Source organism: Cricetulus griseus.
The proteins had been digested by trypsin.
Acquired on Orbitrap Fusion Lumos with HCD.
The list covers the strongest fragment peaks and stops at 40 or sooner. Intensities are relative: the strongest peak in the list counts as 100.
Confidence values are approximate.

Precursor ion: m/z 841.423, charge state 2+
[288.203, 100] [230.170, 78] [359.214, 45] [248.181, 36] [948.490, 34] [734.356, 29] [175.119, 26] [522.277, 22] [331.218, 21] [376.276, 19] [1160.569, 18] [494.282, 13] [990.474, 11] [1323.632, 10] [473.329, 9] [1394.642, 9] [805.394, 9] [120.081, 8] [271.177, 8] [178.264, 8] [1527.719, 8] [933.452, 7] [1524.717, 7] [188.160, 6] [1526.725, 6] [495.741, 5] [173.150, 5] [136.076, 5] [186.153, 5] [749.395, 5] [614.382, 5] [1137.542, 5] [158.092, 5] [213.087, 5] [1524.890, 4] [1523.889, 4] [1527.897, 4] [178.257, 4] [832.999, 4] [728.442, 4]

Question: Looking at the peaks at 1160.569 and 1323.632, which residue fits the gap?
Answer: Observed difference: 163.063. Matching residue: tyrosine (Y). Residue mass: 163.063.

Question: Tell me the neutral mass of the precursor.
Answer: Computed: 1680.831 Da. Method: (m/z − 1.00728) × 2.

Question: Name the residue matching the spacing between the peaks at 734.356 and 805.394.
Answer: The residue mass of alanine (A) is 71.037, which matches the gap of 71.038.

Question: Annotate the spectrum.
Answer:
ion	m/z
y1 +R	175.119
y2 +I	288.203
y7	749.395
y9 +AQ	948.490
y11 +PD	1160.569
y12 +Y	1323.632
b1 +[TMT6plex]-E	359.214
b2 +Y	522.277
b4 +PD	734.356
b5 +A	805.394
b6 +Q	933.452
b7 +G	990.474
b8 +F	1137.542
b11 +AAD	1394.642
y1-NH3	158.092
y2-NH3	271.177
a1	331.218
a2	494.282
internal PD	213.087
imm. F	120.081
imm. Y	136.076
cleaved tag	230.170

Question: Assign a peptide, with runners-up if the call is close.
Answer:
* [TMT6plex]-EYPDAQGFAADIR - secure, 99%

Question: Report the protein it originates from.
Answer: Bromodomain containing 3 (Brd3, A0A8C2ML71), residues 369 to 381.